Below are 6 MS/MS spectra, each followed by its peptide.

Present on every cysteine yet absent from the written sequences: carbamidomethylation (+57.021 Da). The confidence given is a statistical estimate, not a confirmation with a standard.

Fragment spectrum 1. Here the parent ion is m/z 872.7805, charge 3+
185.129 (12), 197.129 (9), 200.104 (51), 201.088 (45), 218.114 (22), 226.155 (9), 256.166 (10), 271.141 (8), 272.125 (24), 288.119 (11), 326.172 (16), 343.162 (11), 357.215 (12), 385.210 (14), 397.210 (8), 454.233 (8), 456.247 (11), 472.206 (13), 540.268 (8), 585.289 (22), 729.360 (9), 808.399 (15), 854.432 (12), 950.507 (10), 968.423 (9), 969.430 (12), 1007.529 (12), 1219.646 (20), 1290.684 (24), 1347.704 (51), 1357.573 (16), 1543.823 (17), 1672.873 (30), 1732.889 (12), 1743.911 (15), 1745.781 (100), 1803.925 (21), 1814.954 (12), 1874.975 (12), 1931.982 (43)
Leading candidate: LAAEAEPTAAPVRPTEAGAAGPVEAAQA (strong)
Protein match: Long-chain-fatty-acid--CoA ligase (fadD, A0ABY3YXM3)
Location: 557-584
Residues the ladder does not order: L1-A2, P7-A9, A10-G18, P22-A26, Q27-A28
Matched peaks: y2-H2O+ 200.10, y2-NH3+ 201.09, b21+ 1931.98, y3-NH3+ 272.13, y2+ 218.11, b6+ 585.29, b19+ 1803.93, internal-PVE 326.17, b4+ 385.21, y5-NH3+ 472.21, b20+ 1874.98, b2+ 185.13, a4+ 357.22, y22-H2O++ 1007.53, b9+ 854.43, b18+ 1732.89, y4-NH3+ 343.16, b5+ 456.25, b3+ 256.17, internal-PVEA 397.21, y3-H2O+ 271.14

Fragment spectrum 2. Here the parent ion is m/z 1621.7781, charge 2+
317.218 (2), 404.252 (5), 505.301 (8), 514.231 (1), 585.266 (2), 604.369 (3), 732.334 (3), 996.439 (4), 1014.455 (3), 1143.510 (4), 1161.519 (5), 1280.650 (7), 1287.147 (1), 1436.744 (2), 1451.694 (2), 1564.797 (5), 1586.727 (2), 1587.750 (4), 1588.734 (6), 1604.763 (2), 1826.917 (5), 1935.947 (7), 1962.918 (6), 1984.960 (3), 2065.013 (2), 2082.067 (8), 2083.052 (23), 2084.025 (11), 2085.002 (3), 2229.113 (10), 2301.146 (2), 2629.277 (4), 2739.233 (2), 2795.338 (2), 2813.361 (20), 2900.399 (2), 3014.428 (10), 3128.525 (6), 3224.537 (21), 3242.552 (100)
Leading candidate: DIGGSPSGGGGTAFPGTGWFRPGQSSGYVTSLGK (strong)
Protein match: NlpC/P60 domain-containing protein (SRIMR7_26005, A0ABY3Z630)
Location: 350-383
Residues the ladder does not order: D1-I2, P6-S7, G8-A13, G16-T17, G18-F20, P22-Y28, L32-K34
Matched peaks: parent+ 3242.55, y29+ 2813.36, y21+ 2229.11, y32+ 3014.43, y5+ 505.30, y20+ 2082.07, y13+ 1280.65, b21+ 1962.92, y4+ 404.25, b14+ 1161.52, y17+ 1826.92, b14-H2O+ 1143.51, b13-H2O+ 996.44, y27+ 2629.28, b13+ 1014.46, y6+ 604.37, y19+ 1984.96, y14+ 1436.74, y30+ 2900.40, y3+ 317.22, y29-H2O+ 2795.34, y20-NH3+ 2065.01

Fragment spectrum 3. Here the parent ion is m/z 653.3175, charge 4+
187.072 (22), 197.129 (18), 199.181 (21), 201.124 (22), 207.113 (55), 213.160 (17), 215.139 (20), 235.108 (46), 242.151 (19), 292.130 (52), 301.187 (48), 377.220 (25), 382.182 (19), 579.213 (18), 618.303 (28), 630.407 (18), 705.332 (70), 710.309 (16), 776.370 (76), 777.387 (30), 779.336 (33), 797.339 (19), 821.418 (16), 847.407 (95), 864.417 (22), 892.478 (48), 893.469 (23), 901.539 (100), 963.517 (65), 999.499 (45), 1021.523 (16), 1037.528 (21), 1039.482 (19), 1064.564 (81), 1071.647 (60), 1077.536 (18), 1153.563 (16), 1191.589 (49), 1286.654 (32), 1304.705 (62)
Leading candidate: DHEGSALSLEYAALGFQNDYKPGK (strong)
Protein match: Acyl-homoserine lactone acylase QuiP (quiP, A0ABY3Z5H8)
Location: 170-193
Residues the ladder does not order: D1-L7, L9-E10, Y11-L14, G15-Q17, N18-K21, P22-K24
Matched peaks: y3+ 301.19, b8-H2O+ 779.34, y14-H2O++ 777.39, b10+ 1039.48, b8+ 797.34, b6-H2O+ 579.21, y20-H2O++ 1077.54, b7+ 710.31, y7+ 821.42, y10+ 1153.56

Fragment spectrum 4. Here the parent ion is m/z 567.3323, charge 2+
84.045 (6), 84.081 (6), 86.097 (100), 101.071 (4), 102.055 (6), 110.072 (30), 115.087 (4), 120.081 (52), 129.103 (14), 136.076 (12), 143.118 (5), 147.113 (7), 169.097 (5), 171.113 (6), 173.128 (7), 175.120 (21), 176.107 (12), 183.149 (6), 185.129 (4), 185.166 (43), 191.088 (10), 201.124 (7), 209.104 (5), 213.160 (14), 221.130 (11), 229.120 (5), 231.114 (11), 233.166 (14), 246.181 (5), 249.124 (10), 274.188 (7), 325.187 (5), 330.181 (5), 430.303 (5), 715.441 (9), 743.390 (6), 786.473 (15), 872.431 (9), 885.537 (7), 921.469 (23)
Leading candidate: FTVAAVDLGIK (very strong)
Protein match: Carbamoyl phosphate synthase small chain (carA3, A0ABY3ZBT9)
Location: 200-210
Residues the ladder does not order: F1-T2, A5-D7, L8-I10
Matched peaks: immonium L/I 86.10, immonium F 120.08, y8+ 786.47, y1-H2O+ 129.10, a2+ 221.13, b2-H2O+ 231.11, b2+ 249.12, y7+ 715.44, internal-TV 201.12, y1+ 147.11, y9+ 885.54, internal-TV-CO 173.13, internal-VA 171.11, immonium K-NH3 84.08, internal-DL 229.12, y4+ 430.30, b3-H2O+ 330.18, internal-VA-CO 143.12

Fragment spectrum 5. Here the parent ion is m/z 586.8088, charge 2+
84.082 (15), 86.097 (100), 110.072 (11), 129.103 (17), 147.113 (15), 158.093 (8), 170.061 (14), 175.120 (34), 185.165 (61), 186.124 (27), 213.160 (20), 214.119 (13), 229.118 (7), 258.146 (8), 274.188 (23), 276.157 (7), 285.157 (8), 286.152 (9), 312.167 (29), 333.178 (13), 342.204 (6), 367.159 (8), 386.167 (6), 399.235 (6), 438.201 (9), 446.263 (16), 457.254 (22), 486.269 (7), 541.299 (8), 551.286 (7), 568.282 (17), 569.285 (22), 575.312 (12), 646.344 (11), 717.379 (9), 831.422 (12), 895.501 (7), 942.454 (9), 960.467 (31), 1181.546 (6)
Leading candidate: IVENAAEIGEK (very strong)
Protein match: 5-aminovalerate aminotransferase DavT (davT2, A0ABY3Z3T2)
Location: 336-346
Residues the ladder does not order: I1-V2
Matched peaks: immonium L/I 86.10, a2+ 185.17, y9+ 960.47, b2+ 213.16, y1-H2O+ 129.10, y4+ 446.26, y1+ 147.11, immonium K-NH3 84.08, y3+ 333.18, y8+ 831.42, y5+ 575.31, y6+ 646.34, y7+ 717.38, y9-H2O+ 942.45, y2-H2O+ 258.15, y2+ 276.16, internal-VE 229.12, internal-ENAA 386.17, b3+ 342.20

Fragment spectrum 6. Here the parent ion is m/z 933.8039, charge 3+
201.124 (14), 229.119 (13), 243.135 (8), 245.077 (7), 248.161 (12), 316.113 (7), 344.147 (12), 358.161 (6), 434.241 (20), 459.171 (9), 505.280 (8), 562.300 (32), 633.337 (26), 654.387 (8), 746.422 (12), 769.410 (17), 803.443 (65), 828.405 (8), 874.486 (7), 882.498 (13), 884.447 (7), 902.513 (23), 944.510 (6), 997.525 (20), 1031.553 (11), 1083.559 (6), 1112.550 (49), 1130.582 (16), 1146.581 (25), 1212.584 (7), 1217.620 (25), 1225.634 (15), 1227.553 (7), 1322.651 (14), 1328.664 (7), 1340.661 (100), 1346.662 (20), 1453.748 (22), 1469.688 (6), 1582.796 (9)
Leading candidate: KPVESLDLDDLDIEADEVGLAGAWTK (very strong)
Protein match: Electron transfer flavoprotein subunit beta (etfB, A0ABY3ZAW8)
Location: 201-226
Residues the ladder does not order: K1-L6, T25-K26
Matched peaks: b12+ 1340.66, y8+ 803.44, b10+ 1112.55, y5+ 562.30, y6+ 633.34, y12+ 1217.62, y11+ 1146.58, y9+ 902.51, b13+ 1453.75, b9+ 997.53, y13+ 1346.66, y3+ 434.24, b7+ 769.41, b11+ 1225.63, b12-H2O+ 1322.65, internal-SL 201.12, internal-VE 229.12, b8+ 882.50, y7+ 746.42, internal-DLD 344.15, y2+ 248.16, y10+ 1031.55, b14+ 1582.80, internal-DLDD 459.17, b6+ 654.39, internal-IE 243.14, y4+ 505.28, internal-EAD 316.11, y13-H2O+ 1328.66, internal-DE 245.08, internal-DIE 358.16

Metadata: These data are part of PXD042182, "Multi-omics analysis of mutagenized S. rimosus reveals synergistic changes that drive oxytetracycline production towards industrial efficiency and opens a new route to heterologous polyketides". Sample species: Streptomyces rimosus subsp. rimosus. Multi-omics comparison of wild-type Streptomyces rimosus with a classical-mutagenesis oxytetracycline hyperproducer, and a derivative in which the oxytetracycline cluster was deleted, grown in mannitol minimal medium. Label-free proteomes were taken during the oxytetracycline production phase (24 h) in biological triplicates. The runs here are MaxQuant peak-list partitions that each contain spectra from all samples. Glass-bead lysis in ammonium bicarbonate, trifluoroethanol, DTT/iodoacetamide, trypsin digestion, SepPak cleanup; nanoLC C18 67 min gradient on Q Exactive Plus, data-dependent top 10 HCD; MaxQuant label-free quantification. The proteins underwent trypsin digestion. Charge deconvolution was applied to those fragments whose charge was readable.